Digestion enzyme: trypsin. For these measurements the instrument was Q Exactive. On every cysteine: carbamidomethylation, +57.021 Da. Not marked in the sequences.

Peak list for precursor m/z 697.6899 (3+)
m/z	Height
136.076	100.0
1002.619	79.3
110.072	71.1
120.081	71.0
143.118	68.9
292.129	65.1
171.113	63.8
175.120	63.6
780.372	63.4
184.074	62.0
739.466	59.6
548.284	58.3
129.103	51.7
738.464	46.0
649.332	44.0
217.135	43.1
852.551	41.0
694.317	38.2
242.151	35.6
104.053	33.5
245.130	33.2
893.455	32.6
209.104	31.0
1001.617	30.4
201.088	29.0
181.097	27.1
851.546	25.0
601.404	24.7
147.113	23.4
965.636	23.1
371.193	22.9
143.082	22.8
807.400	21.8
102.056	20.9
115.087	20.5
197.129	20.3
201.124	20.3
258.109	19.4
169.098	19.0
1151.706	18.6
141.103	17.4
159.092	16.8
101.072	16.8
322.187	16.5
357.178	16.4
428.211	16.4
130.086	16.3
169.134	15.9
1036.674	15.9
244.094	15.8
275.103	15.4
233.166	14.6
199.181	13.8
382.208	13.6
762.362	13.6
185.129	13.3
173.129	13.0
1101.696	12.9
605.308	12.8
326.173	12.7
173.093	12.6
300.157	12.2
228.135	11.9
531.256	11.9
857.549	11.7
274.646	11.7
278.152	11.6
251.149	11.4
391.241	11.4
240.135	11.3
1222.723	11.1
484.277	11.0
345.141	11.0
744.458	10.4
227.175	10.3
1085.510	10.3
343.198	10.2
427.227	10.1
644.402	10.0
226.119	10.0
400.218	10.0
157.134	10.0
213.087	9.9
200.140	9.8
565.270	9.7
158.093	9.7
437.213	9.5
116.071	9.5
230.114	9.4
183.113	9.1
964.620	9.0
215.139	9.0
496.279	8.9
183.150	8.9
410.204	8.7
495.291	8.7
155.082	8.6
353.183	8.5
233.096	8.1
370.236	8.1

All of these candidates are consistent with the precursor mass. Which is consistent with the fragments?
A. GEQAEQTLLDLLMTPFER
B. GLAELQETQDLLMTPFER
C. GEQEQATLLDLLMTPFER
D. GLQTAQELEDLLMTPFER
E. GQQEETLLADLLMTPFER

B; GLAELQETQDLLMTPFER.

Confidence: firm, 99%
Fragment assignments: 101.072 imm. Q, 102.056 imm. E, 104.053 imm. M, 120.081 imm. F, 143.118 a2, 158.093 y1-NH3, 171.113 b2, 175.120 y1, 226.119 y3++, 242.151 b3, 274.646 y4++, 343.198 a4, 345.141 int. TQD, 353.183 b4-H2O, 357.178 int. QDL, 371.193 b4, 484.277 b5, 531.256 y4-NH3, 548.284 y4, 649.332 y5, 762.362 y6-H2O, 780.372 y6, 893.455 y7, 1085.510 b10